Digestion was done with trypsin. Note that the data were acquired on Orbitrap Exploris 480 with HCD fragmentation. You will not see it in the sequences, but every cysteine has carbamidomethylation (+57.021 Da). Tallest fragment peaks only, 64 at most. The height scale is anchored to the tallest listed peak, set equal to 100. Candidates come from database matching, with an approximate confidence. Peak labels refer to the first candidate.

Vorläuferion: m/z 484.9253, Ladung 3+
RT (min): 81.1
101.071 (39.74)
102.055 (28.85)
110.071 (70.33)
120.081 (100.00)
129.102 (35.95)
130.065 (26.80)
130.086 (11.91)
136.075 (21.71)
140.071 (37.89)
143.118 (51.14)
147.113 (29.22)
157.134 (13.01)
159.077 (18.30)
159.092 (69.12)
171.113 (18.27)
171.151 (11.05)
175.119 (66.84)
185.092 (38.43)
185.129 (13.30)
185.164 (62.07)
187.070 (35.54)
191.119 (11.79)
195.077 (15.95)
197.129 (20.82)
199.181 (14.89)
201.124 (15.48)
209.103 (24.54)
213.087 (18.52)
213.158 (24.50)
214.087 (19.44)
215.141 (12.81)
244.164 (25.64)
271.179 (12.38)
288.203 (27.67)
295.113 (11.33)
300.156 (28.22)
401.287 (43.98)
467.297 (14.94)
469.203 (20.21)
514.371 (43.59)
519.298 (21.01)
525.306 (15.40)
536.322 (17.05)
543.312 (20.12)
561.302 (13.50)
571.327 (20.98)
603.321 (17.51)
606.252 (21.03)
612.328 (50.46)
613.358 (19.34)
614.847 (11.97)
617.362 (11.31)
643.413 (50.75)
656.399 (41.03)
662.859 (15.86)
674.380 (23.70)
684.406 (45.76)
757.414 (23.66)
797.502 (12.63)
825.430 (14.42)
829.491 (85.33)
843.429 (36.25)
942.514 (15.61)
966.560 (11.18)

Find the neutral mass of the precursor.
The value is 1451.754 Da, the product of (m/z − 1.00728) and 3.

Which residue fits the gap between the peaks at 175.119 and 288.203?
The separation is 113.084, consistent with leucine or isoleucine (L/I) at residue mass 113.084.

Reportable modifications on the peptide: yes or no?
No, none to report.

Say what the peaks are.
{"a(1)": 101.071, "imm(E)": 102.055, "imm(H)": 110.071, "imm(W)": 159.092, "y(1)": 175.119, "b(2)-NH3": 213.087, "y(2)-NH3": 271.179, "y(2)": 288.203, "y(3)": 401.287, "b(5)-H2O": 469.203, "y(4)": 514.371, "y(8)^2": 519.298, "y(10)-H2O^2": 603.321, "y(10)^2": 612.328, "y(5)": 643.413, "y(11)^2": 662.859, "y(6)": 829.491, "y(7)": 966.560}

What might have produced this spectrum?
QTGEAHWEILLR
How sure: almost certain, 99%

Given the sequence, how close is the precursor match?
The error is +1.3 ppm, given a calculated m/z of 484.9246.

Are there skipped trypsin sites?
The peptide contains none.

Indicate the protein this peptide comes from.
Amidohydrolase (RL4288, Q1MBA7, Rhizobium johnstonii), residues 184 to 195 (shared; other genes: 18).